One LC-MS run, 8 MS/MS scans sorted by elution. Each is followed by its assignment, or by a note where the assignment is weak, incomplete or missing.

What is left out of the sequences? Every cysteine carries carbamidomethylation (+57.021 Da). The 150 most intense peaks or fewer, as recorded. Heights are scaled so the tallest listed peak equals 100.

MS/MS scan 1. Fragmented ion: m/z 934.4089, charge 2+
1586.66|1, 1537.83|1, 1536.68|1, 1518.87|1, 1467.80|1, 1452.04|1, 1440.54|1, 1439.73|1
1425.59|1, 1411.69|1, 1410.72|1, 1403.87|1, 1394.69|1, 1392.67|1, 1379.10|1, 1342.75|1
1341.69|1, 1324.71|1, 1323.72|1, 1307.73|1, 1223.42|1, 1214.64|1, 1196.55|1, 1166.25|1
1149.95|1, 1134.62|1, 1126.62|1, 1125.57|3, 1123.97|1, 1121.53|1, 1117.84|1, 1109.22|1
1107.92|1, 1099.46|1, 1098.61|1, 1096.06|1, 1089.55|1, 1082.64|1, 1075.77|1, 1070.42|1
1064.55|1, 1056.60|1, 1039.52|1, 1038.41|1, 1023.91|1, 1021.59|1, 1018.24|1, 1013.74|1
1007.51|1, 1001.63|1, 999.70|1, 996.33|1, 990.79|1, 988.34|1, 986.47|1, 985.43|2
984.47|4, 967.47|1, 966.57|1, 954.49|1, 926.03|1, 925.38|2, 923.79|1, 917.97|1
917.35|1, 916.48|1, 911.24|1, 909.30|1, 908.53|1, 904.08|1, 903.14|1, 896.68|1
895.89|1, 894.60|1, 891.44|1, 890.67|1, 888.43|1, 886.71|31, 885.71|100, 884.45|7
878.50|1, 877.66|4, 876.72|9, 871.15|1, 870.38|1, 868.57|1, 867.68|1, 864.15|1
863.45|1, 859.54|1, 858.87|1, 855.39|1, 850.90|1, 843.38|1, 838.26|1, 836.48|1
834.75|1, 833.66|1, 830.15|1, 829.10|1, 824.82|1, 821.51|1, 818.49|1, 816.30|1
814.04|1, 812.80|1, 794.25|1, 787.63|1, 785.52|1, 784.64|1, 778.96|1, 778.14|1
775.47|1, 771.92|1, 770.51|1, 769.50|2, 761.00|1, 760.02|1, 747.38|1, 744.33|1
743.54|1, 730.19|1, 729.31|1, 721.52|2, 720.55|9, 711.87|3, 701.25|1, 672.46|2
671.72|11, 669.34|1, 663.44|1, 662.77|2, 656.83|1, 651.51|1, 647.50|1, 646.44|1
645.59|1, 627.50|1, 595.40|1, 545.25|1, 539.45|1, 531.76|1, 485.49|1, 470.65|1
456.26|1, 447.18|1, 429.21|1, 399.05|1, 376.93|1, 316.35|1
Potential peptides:
* IAEDPSRDGPSPTS(ph)GSSK, probability 25%
* IAEDPSRDGPSPTSGSS(ph)K, probability 25%
* IAEDPSRDGPSPTSGS(ph)SK, probability 25%
* IAEDPSRDGPS(ph)PTSGSSK, probability 10%
The site of the modification is ambiguous.
Peaks accounted for (top candidate):
  984.47 y10
  720.55 y14^2
  884.45 b8
  1125.57 b11
  671.72 y13^2 or y14-98^2
  885.71 prec-98^2
  925.38 prec-18^2
  985.43 y10 iso1
  1126.62 b11 iso1

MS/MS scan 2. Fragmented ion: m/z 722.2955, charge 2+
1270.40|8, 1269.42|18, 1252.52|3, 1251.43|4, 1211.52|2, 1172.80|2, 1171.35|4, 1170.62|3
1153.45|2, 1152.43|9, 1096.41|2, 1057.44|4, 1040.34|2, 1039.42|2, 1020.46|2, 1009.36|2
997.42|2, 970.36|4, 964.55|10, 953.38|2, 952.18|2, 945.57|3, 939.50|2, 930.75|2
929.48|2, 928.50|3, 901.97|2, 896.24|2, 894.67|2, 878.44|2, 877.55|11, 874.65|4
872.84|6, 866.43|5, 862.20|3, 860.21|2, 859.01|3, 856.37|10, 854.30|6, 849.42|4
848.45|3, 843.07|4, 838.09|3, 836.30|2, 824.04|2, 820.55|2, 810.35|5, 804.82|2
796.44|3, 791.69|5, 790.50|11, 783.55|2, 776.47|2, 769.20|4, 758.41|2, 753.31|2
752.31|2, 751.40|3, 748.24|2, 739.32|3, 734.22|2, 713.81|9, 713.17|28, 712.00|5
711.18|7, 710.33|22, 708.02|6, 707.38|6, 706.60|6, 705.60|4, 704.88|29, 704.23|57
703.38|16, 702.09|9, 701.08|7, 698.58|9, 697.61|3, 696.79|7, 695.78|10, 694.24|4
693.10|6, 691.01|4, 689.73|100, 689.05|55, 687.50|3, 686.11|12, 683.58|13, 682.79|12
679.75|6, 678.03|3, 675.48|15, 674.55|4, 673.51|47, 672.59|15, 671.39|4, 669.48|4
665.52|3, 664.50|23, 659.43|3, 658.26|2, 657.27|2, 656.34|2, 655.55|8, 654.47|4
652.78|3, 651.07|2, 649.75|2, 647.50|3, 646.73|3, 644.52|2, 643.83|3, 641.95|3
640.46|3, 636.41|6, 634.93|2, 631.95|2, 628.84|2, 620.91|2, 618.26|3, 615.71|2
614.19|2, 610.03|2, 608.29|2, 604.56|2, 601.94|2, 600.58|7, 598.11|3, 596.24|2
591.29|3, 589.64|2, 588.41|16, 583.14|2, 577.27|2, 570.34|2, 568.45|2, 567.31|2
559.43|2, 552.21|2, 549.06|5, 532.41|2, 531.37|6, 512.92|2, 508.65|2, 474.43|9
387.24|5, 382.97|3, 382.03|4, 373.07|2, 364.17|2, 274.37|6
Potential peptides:
* (pyro)-QNS(ph)SSSDSGGSIVR, probability 50%
* (pyro)-QNSS(ph)SSDSGGSIVR, probability 30%
* (pyro)-QNSSS(ph)SDSGGSIVR, probability 10%
The site of the modification is ambiguous.
Peaks accounted for (top candidate):
  274.37 y2
  474.43 y4
  531.37 y5
  588.41 y6
  675.48 y7
  790.50 y8
  877.55 y9
  964.55 y10
  769.20 b7
  856.37 b8
  970.36 b10
  1057.44 b11
  1269.42 b13
  671.39 b7-98
  758.41 b8-98
  1039.42 b11-18
  1152.43 b12-18
  673.51 prec-98^2
  713.17 prec-18^2
  532.41 y5 iso1
  791.69 y8 iso1
  878.44 y9 iso1
  1270.40 b13 iso1

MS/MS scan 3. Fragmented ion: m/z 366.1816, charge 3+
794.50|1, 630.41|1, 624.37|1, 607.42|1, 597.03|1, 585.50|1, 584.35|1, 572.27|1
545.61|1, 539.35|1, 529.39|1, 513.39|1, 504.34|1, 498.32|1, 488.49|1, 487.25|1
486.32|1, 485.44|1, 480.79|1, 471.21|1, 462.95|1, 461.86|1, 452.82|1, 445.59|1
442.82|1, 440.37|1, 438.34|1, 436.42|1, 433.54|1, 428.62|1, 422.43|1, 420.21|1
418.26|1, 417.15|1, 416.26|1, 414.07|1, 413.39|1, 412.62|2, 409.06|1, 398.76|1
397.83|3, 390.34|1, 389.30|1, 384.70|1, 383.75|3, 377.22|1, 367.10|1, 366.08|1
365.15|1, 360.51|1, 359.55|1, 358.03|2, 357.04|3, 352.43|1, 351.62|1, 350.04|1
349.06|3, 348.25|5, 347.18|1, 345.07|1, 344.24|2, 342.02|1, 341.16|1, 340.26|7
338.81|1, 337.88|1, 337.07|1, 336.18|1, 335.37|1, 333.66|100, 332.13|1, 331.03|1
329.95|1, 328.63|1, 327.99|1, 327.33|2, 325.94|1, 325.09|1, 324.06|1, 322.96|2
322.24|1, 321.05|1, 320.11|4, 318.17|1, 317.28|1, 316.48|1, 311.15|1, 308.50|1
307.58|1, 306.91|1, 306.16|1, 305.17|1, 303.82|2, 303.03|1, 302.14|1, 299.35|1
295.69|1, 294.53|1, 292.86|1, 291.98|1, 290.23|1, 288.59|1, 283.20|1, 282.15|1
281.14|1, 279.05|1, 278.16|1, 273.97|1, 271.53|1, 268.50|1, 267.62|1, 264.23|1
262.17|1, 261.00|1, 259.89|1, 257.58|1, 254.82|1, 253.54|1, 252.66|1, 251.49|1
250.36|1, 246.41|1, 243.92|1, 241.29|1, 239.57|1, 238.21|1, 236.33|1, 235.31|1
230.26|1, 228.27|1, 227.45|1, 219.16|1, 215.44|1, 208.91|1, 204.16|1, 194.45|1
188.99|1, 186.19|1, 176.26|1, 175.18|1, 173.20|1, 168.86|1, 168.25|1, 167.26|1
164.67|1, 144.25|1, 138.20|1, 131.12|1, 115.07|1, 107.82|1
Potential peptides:
* RYS(ph)PPIQR, probability 90%
Chemical formula: C45H74N15O15P | Mass error: +0.3 ppm
Peaks accounted for:
  320.11 b2
  397.83 b6^2
  340.26 y6-98^2
  333.66 prec-98^3

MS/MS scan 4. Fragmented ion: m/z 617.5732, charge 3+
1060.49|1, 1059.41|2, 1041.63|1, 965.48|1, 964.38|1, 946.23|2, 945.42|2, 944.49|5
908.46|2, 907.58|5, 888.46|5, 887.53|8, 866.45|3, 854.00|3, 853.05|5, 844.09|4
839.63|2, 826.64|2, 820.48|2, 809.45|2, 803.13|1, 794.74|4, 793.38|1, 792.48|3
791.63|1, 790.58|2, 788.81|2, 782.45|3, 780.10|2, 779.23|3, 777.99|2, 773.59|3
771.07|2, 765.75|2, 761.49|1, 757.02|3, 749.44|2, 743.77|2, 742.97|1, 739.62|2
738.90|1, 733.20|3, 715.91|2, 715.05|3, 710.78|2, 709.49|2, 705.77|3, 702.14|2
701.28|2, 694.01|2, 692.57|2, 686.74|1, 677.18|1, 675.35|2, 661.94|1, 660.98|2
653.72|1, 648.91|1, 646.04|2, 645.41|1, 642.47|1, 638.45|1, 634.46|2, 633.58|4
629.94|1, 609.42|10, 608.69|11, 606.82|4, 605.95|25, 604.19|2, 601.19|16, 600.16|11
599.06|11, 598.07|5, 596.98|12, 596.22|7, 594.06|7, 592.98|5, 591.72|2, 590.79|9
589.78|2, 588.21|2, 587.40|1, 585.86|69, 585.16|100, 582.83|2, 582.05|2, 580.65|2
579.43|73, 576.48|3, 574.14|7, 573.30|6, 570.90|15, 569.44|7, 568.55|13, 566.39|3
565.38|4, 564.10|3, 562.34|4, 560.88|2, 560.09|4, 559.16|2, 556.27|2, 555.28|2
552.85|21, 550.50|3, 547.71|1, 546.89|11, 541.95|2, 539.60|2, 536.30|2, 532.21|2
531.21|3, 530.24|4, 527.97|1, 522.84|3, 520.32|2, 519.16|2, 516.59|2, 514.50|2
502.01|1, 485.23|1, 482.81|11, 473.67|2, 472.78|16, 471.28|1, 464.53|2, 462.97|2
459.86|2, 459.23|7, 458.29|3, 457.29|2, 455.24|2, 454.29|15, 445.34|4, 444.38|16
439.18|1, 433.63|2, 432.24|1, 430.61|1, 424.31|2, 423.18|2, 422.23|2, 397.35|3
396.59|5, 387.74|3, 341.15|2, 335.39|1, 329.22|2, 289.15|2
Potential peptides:
* RHS(ph)DTDDGPGM(ox)YFEK, probability 80%
* RHSDT(ph)DDGPGM(ox)YFEK, probability 20%
The site of the modification is ambiguous.
Peaks accounted for (top candidate):
  423.18 y3
  887.53 y7
  444.38 y7^2
  944.49 y8
  472.78 y8^2
  454.29 b7^2
  482.81 b8^2
  433.63 b8-98^2
  579.43 b5-98 or y10-17^2
  585.16 prec-98^3
  888.46 y7 iso1
  945.42 y8 iso1

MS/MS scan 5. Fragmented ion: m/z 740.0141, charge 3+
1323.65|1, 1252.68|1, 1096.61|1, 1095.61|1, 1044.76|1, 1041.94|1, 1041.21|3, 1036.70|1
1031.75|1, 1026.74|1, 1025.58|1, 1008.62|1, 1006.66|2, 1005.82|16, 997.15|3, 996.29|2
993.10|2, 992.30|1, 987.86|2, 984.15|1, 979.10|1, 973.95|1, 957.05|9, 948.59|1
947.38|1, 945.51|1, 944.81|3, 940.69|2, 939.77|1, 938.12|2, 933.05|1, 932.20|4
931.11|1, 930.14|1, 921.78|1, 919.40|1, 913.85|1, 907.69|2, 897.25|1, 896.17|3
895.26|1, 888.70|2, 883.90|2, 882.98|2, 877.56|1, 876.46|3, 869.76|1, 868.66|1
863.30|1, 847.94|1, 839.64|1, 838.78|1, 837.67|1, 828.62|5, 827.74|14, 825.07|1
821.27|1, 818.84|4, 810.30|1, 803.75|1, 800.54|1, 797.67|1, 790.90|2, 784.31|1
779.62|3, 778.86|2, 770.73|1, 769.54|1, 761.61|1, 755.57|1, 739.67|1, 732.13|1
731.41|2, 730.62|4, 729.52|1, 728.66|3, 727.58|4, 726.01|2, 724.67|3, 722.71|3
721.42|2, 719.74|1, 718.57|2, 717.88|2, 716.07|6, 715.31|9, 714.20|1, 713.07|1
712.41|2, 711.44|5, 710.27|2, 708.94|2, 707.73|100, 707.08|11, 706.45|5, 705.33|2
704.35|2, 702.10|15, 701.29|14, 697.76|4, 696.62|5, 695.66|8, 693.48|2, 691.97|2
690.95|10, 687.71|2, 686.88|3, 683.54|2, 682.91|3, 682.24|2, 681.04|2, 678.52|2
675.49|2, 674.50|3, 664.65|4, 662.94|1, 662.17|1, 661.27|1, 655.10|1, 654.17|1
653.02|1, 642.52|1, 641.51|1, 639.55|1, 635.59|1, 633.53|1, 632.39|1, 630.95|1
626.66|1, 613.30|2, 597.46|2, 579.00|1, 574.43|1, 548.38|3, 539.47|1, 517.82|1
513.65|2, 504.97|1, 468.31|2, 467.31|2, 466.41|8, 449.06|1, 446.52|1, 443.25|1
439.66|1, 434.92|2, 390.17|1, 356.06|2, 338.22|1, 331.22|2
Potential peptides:
* HAFSPVASVES(ph)ASGETLHSPK, probability 60%
* HAFSPVASVESAS(ph)GETLHSPK, probability 15%
* HAFSPVASVESASGETLHS(ph)PK, probability 15%
* HAFSPVASVESASGET(ph)LHSPK, probability 5%
The site of the modification is ambiguous.
Peaks accounted for (top candidate):
  331.22 y3
  711.44 y13^2
  888.70 y17^2
  932.20 y18^2
  1005.82 y19^2
  1041.21 y20^2
  707.73 prec-98^3

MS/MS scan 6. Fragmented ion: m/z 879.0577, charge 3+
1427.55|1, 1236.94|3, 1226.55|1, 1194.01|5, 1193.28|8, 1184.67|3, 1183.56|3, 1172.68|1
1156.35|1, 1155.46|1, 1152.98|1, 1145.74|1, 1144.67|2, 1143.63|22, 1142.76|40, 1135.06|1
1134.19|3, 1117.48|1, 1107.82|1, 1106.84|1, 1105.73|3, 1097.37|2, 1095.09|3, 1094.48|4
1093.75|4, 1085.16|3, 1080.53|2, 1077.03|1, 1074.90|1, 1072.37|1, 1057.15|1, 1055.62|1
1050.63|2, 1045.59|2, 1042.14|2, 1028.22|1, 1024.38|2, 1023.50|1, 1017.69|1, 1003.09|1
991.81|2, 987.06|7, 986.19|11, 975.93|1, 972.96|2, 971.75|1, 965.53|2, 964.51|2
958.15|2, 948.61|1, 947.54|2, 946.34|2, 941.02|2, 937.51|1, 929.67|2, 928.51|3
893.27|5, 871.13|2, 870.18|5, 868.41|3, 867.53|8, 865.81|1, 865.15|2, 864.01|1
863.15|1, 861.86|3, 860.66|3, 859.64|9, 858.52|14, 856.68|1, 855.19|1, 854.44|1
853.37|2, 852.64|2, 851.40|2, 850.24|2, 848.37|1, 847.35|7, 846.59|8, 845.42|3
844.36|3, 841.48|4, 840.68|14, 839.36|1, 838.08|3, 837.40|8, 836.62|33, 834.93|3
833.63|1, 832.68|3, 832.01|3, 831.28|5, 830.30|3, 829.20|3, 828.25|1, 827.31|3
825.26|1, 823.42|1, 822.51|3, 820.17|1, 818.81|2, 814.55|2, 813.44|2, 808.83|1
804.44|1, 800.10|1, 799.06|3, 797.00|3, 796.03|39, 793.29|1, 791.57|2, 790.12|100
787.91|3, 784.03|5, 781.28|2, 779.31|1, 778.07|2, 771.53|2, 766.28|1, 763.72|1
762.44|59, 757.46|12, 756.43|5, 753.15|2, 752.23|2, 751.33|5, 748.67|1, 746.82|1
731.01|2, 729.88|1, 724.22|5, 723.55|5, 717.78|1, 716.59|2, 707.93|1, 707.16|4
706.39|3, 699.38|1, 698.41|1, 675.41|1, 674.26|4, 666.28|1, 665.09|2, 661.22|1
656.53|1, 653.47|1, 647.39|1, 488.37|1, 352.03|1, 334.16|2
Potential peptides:
* YSTPSEGEIPERYST(ph)PSGEALER, probability 35%
* YSTPSEGEIPERY(ph)STPSGEALER, probability 30%
* YSTPSEGEIPERYS(ph)TPSGEALER, probability 30%
The site of the modification is ambiguous.
Peaks accounted for (top candidate):
  858.52 y8
  723.55 y12^2
  836.62 y14^2
  986.19 y17^2
  1142.76 y20^2
  762.44 y20^3
  1193.28 y21^2
  796.03 y21^3
  851.40 b8
  964.51 b9
  799.06 b14^2
  840.68 b15-98^2
  846.59 prec-98^3
  859.64 y8 iso1

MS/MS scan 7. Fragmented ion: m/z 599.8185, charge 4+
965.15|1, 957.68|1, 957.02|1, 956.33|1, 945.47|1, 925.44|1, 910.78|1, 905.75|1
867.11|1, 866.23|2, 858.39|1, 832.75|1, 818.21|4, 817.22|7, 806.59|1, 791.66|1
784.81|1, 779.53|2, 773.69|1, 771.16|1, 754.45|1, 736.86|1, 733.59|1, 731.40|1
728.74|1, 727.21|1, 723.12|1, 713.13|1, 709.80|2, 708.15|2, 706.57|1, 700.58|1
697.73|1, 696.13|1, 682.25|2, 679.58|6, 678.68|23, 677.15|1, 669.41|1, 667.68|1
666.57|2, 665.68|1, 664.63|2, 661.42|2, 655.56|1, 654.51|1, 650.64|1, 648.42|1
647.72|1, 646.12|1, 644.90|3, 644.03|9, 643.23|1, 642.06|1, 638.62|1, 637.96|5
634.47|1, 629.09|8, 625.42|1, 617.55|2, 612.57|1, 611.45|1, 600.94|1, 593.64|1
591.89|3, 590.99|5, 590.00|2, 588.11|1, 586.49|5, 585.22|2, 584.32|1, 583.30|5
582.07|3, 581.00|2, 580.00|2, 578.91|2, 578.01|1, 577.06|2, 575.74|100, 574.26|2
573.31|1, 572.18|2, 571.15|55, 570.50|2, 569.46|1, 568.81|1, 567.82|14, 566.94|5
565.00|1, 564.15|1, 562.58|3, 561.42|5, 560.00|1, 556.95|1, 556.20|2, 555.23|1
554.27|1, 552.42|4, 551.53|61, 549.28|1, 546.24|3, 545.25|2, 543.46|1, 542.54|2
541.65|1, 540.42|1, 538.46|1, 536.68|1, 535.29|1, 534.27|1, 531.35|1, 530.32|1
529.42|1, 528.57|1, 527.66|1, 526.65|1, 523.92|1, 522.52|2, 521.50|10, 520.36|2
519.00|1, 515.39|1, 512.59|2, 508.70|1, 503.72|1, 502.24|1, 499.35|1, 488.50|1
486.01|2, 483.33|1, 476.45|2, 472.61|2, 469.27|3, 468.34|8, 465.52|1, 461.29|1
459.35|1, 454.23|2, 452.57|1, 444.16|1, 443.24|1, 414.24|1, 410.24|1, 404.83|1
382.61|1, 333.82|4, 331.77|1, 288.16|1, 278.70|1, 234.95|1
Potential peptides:
* SSILQHERPPPLPPT(ph)PTPVPR, probability 80%
* SSILQHERPPPLPPTPT(ph)PVPR, probability 10%
The site of the modification is ambiguous.
Peaks accounted for (top candidate):
  468.34 y4
  521.50 y9^2
  476.45 b8^2
  678.68 b12^2
  644.03 b17^3
  575.74 prec-98^4
  469.27 y4 iso1

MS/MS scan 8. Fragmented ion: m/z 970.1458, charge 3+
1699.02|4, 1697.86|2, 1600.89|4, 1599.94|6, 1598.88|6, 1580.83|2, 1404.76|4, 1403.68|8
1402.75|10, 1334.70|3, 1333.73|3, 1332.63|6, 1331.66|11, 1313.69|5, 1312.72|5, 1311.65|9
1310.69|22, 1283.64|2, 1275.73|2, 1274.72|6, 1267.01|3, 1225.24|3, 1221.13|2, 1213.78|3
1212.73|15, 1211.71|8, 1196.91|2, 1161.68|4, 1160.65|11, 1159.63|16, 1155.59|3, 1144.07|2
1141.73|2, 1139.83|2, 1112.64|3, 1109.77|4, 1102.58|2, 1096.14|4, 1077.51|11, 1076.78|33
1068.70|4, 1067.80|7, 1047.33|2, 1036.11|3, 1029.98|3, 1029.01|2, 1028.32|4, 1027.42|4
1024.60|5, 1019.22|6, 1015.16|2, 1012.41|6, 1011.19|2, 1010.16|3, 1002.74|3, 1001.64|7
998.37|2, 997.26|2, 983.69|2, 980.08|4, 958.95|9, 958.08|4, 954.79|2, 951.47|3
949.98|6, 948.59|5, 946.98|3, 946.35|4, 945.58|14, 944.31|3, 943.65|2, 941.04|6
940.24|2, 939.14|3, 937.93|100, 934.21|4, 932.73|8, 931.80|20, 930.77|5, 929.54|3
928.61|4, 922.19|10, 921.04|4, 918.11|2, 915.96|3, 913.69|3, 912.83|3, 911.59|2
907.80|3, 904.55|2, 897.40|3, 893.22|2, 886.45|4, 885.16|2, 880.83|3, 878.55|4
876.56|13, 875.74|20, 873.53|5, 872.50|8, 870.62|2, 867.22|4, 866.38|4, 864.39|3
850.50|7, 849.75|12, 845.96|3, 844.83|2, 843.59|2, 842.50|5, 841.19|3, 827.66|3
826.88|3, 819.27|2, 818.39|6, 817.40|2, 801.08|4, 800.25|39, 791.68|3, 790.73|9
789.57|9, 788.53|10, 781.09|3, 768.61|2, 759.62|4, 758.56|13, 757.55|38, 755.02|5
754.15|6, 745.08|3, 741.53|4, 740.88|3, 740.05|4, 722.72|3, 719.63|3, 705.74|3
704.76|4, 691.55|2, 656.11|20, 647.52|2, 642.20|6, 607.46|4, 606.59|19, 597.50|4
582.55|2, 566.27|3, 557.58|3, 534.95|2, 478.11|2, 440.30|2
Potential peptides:
* LGS(ph)PARHSPLDVPVAGDGTEDPSLTALR, probability 70%
* LGSPARHS(ph)PLDVPVAGDGTEDPSLTALR, probability 20%
The site of the modification is ambiguous.
Peaks accounted for (top candidate):
  757.55 y7
  872.50 y8
  1001.64 y9
  1102.58 y10
  1159.63 y11
  1274.72 y12
  1331.66 y13
  1402.75 y14
  1598.88 y16
  800.25 y16^2
  1697.86 y17
  849.75 y17^2
  886.45 b8
  1211.71 b11
  606.59 b11^2
  1310.69 b12
  656.11 b12^2
  875.74 b17^2
  1076.78 b21^2
  1313.69 y13-18
  788.53 b8-98
  1212.73 b12-98
  945.58 b19-18^2
  937.93 prec-98^3
  758.56 y7 iso1
  873.53 y8 iso1
  1002.74 y9 iso1
  1160.65 y11 iso1
  1213.78 b12-98 iso1
  1311.65 b12 iso1
  1332.63 y13 iso1
  1403.68 y14 iso1
  1599.94 y16 iso1

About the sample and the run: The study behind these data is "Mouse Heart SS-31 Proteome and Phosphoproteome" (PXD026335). The specimen is from Mus musculus. Experimental condition: material: heart; extract: phosphopeptide enrichment (Fe-IMAC); method: LTQ Orbitrap Velos, CID ion trap MS/MS. The proteins were cleaved with trypsin. MS2 fragmentation method: CID. The fragment scans are low resolution (about ±0.5 m/z).